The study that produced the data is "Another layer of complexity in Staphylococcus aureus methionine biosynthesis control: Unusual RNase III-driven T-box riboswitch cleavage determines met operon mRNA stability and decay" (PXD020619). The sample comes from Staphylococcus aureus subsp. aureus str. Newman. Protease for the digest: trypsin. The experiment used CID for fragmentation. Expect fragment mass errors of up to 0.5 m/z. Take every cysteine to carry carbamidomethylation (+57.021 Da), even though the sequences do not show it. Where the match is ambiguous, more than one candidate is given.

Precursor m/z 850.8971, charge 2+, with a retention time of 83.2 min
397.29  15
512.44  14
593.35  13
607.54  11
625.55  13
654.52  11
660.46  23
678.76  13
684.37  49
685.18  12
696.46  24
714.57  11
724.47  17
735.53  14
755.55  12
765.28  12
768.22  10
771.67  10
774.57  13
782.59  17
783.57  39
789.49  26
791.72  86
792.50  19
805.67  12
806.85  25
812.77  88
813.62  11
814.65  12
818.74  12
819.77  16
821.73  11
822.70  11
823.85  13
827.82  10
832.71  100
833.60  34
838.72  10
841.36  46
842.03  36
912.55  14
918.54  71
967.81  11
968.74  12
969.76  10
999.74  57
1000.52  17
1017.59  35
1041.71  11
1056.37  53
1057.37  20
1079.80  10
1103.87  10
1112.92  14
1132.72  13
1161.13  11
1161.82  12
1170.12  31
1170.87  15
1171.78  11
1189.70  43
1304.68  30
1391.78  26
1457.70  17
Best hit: [Delta:H(2)C(2)]-LGISDGDVEETEDAPK
Assignment confidence: 80%
Competing matches: -
Neutral mass: 1699.780 Da
Assignments: [(660.46, "y6"), (789.49, "y7"), (918.54, "y8"), (1017.59, "y9"), (1132.72, "y10"), (1189.70, "y11"), (1304.68, "y12"), (1391.78, "y13"), (696.46, "y13 2+"), (397.29, "b4"), (512.44, "b5"), (684.37, "b7"), (783.57, "b8"), (912.55, "b9"), (1041.71, "b10"), (1457.70, "b14"), (755.55, "a8"), (842.03, "prec-H2O 2+"), (685.18, "b7 M+1")]